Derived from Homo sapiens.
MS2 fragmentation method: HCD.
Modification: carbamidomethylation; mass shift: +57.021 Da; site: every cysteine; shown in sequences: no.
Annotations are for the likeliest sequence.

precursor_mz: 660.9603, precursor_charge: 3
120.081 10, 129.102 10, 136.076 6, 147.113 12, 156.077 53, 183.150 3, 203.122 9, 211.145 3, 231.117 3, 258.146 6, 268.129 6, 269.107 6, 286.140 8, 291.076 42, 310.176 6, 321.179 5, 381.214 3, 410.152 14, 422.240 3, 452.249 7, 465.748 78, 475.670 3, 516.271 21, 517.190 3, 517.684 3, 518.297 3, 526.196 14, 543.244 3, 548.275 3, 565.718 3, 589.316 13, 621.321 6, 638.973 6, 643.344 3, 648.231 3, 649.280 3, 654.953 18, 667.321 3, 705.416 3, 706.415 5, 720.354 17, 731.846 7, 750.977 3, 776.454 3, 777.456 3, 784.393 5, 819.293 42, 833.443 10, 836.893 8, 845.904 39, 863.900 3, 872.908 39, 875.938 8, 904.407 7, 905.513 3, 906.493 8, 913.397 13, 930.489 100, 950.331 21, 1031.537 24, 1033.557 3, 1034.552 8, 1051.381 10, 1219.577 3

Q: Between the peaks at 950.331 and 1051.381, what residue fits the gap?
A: Here the gap is 101.050, a match for threonine (T) with its residue mass of 101.048.

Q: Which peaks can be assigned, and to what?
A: y1-H2O 129.102; Imm-Y 136.076; y1 147.113; internal PL-CO 183.150; internal PL 211.145; internal MH 269.107; y2 310.176; y3 381.214; y4 452.249; y8++ 465.748; y9++ 516.271; y5 589.316; internal PLMHAA 621.321; prec-H2O+++ 654.953; y6 720.354; y7 833.443; y8 930.489; b8 950.331; y9 1031.537; b9 1051.381

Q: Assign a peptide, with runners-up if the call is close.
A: NCLDENGM[Oxidation]TPLMHAAYK (secure)

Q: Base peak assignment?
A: m/z 930.489, ion y8, the last 8 residues (PLMHAAYK), charge 1+.

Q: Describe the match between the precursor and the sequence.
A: The calculated value is m/z 660.9586, and the resulting error is +2.6 ppm.